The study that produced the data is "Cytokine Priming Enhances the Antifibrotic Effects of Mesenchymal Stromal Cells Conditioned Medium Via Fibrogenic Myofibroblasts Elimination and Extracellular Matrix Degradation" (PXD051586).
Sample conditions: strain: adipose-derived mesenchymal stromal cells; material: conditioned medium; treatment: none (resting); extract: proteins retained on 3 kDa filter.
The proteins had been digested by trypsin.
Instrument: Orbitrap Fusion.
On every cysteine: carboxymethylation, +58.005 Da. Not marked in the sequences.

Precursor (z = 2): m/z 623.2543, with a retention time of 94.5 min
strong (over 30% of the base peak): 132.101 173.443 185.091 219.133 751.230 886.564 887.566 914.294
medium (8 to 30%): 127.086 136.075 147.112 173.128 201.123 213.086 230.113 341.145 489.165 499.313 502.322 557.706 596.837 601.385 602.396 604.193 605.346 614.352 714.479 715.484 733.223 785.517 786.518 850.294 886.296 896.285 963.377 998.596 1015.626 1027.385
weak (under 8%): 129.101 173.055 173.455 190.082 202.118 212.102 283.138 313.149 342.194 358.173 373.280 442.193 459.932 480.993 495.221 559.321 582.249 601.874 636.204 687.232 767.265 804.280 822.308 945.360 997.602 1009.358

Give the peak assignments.
- 132.101: y1
- 136.075: imm Y
- 201.123: y2-H2O
- 219.133: y2
- 489.165: internal PCTE
- 604.193: internal PCTED
- 636.204: b5
- 687.232: b6-CH4SO
- 733.223: b6-H2O
- 751.230: b6
- 850.294: b7-CH4SO
- 886.296: a7
- 896.285: b7-H2O
- 914.294: b7
- 963.377: b8-CH4SO
- 1009.358: b8-H2O
- 1027.385: b8

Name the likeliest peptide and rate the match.
M[+15.9949]PCTEDYLSL, 85% / MP[+15.9949]CTEDYLSL, 10%
The peaks do not settle the modification site.

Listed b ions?
b5, b6, b7 and b8.

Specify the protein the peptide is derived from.
Albumin (ALB, P02769, Bos taurus), residues 469 to 478.